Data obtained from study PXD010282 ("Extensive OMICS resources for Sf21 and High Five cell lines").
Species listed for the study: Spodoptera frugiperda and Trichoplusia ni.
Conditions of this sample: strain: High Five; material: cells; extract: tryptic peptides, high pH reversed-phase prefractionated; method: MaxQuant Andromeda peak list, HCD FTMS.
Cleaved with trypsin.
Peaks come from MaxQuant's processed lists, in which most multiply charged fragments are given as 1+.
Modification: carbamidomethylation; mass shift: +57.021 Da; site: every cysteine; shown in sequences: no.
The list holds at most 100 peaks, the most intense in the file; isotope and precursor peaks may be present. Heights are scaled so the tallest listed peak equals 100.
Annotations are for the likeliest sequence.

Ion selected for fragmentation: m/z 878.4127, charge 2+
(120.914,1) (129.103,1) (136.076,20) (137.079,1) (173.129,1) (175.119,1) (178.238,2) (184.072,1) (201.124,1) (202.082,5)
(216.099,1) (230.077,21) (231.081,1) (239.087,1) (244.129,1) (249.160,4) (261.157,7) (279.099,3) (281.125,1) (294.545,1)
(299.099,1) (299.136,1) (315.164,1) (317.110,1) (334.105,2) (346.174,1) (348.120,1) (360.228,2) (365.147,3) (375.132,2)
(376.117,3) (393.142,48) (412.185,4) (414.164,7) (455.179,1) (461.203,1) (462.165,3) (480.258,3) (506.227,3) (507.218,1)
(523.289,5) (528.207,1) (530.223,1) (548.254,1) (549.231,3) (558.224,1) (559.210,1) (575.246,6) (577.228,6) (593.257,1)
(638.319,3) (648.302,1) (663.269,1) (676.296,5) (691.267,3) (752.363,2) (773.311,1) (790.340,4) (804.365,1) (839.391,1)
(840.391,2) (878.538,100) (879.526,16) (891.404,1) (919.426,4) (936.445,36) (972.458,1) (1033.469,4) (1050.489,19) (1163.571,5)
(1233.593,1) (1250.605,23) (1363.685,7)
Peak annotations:
* 261.157 = y2
* 360.228 = y3
* 523.289 = y4
* 638.319 = y5
* 752.363 = y6
* 839.391 = y7
* 936.445 = y8
* 1050.489 = y9
* 1163.571 = y10
* 1250.605 = y11
* 1363.685 = y12
* 230.077 = b2
* 393.142 = b3
* 506.227 = b4
* 593.257 = b5
* 129.103 = y1-H2O
* 244.129 = y2-NH3
* 919.426 = y8-NH3
* 1033.469 = y9-NH3
* 1233.593 = y11-NH3
* 375.132 = b3-H2O
* 376.117 = b3-NH3
* 575.246 = b5-H2O
* 202.082 = a2
* 365.147 = a3
* 173.129 = int. IS-CO
* 201.124 = int. IS
* 279.099 = int. DY
* 281.125 = int. NPS-H2O
* 299.099 = int. SND-H2O
* 299.136 = int. NPS
* 317.110 = int. SND
* 414.164 = int. PSND
* 577.228 = int. PSNDY
* 676.296 = int. PSNDYV
* 136.076 = imm. Y
* 137.079 = imm. Y+i
* 231.081 = b2+i
Assignment: NDYISINPSNDYVNK
Match confidence: 0.99
Also possible: n/a
Mods: none; Formula: C76H114N20O28; Calculated mass: 1754.8111 Da; Intensity explained: 61%; From protein: Uncharacterized protein LOC113505133 isoform X1 (LOC113505133, A0A7E5WT63); Position in protein: 111-125; Organism: Trichoplusia ni; Neutral mass: 1754.811 Da; Order not fixed by the main ion series: N1-D2, N14-K15